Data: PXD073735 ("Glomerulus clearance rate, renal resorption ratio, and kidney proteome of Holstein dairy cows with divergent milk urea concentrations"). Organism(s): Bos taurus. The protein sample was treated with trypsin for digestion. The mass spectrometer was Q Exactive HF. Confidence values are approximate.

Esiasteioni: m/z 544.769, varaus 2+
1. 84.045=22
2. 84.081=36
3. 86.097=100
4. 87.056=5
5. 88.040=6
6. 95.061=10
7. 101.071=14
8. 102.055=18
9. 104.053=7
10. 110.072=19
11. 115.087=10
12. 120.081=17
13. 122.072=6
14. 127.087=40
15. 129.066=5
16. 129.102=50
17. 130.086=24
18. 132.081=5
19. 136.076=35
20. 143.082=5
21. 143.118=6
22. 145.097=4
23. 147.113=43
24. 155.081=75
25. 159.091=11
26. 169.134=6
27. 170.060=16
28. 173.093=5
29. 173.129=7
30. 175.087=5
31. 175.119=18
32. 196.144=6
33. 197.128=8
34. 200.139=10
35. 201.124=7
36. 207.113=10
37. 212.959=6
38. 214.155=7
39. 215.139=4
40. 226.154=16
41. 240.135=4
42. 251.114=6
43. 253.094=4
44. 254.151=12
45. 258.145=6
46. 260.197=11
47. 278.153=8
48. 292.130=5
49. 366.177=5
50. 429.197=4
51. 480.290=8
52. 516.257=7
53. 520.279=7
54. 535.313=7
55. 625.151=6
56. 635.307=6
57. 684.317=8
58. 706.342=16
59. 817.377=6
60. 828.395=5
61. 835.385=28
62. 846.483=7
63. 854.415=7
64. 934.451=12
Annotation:
y(1): 147.113
y(2): 278.153
y(4): 520.279
y(5): 635.307
y(6): 706.342
y(7): 835.385
y(8): 934.451
y(9)++: 516.257
b(2): 155.081
b(3): 254.151
y(1)-H2O: 129.102
y(1)-NH3: 130.086
y(7)-H2O: 817.377
a(2): 127.087
a(3): 226.154
int(PV-CO): 169.134
int(PV): 197.128
int(ADEL): 429.197
imm(E-H2O): 84.045
imm(K-NH3): 84.081
imm(L/I): 86.097
imm(D): 88.040
imm(E): 102.055
imm(M): 104.053
Best hit: GPVEADELMK
Confidence in the match: 99%
Other contenders: none
Monoisotopic mass: 1087.5220 Da | Intensity explained: 62% | Protein match: Glucose-6-phosphate 1-dehydrogenase (G6PD, A0AAA9SCJ6) | Protein positions: 558-567 | Species: Bos taurus | Precursor neutral mass: 1087.523 Da | Stretches of unproven order: E7-L8